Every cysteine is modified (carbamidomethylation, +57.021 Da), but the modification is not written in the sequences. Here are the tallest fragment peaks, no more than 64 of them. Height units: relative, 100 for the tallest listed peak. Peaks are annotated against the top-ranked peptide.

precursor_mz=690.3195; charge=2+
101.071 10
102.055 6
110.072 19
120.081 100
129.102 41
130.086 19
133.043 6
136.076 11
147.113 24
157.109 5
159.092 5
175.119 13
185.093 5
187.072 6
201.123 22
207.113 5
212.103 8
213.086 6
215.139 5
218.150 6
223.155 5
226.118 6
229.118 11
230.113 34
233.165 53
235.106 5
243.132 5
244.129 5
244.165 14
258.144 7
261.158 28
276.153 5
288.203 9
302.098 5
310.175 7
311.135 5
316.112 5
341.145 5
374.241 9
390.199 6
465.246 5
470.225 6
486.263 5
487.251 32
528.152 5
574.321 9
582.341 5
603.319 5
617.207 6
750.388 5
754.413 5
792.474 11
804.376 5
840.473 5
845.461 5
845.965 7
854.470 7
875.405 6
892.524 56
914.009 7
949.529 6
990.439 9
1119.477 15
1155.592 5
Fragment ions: y1 (147.113) | y3 (374.241) | y5 (574.321) | y7 (804.376) | y8 (875.405) | y9 (990.439) | b2 (261.158) | b3 (390.199) | b10 (1119.477) | y1-H2O (129.102) | y1-NH3 (130.086) | y2-NH3 (244.129) | y4-NH3 (486.263) | a2 (233.165) | int(DAD) (302.098) | int(EDA) (316.112) | imm. E (102.055) | imm. F (120.081)
Likeliest peptide: FLEDADDAELNK (high, 99%)
Modified residues: none
Calculated mass: 1378.6252 Da
Intensity explained: 45%
Backbone bonds with an ion: 8 of 11
Measured neutral mass: 1378.624 Da

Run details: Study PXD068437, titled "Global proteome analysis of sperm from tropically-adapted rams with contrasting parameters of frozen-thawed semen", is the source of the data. Material from Ovis aries was analysed. Conditions of this sample: strain: hair sheep. Protease: trypsin. MS/MS acquired on Q Exactive Plus.